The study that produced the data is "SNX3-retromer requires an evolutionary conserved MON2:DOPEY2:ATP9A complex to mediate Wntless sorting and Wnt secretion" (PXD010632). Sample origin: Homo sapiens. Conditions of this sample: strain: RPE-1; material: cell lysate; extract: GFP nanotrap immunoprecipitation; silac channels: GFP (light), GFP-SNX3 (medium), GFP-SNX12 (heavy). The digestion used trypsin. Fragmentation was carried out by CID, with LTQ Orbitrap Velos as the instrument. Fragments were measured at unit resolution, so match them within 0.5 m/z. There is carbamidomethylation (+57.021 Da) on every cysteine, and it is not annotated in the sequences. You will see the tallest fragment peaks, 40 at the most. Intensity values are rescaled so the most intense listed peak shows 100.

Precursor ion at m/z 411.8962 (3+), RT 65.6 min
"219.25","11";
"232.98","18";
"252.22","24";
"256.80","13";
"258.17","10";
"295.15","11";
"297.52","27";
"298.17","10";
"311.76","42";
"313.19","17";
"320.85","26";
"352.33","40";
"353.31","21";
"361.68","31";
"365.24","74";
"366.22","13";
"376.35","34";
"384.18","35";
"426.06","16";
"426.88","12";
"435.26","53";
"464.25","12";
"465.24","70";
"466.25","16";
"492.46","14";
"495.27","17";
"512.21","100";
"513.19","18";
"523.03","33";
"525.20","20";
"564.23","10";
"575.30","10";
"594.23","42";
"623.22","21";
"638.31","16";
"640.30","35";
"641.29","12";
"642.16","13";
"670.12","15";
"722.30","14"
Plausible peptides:
1. LQAAQEELR(+10.01)R(+10.01) (prob. 0.35)
Annotation:
256.80: b5^2+
295.15: b3-18
313.19: b3
361.68: y5^2+
384.18: b4
426.06: y6^2+
464.25: y3
512.21: b5
513.19: b5 13C
525.20: b9^2+
575.30: y4-18
722.30: y5